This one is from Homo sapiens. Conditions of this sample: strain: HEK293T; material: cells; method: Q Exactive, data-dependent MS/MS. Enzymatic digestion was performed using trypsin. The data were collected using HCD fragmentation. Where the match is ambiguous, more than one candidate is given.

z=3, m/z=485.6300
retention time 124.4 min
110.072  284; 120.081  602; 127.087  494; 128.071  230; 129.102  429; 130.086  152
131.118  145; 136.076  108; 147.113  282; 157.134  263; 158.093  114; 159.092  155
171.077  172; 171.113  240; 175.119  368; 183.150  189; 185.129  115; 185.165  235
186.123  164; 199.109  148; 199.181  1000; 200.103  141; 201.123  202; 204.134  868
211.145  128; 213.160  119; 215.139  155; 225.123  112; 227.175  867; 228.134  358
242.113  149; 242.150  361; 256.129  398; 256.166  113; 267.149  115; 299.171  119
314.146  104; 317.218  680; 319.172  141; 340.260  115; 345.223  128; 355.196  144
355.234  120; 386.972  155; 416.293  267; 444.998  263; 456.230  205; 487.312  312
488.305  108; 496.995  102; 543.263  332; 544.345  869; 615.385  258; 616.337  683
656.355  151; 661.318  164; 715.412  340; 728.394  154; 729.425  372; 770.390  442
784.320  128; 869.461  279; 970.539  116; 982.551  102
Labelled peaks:
a1 129.102
y1-NH3 130.086
y1 147.113
y2-H2O 186.123
AGA internal 200.103
y2 204.134
GAV internal 228.134
AGAV internal 299.171
NAGA internal 314.146
y3 317.218
LLQ internal 355.234
y6 544.345
y7 615.385
y8 729.425
Best hit: (+43.01)-ILLQSKNAGAVIGK 0.75; else ILLQSK(+43.01)NAGAVIGK 0.25
Probable co-eluting peptide: LPTSALVNLSHGSR (3+, m/z 484.60): y1 175.119, b2 211.145, y3 319.172, y4 456.230, y5 543.263, y7 770.390, y8 869.461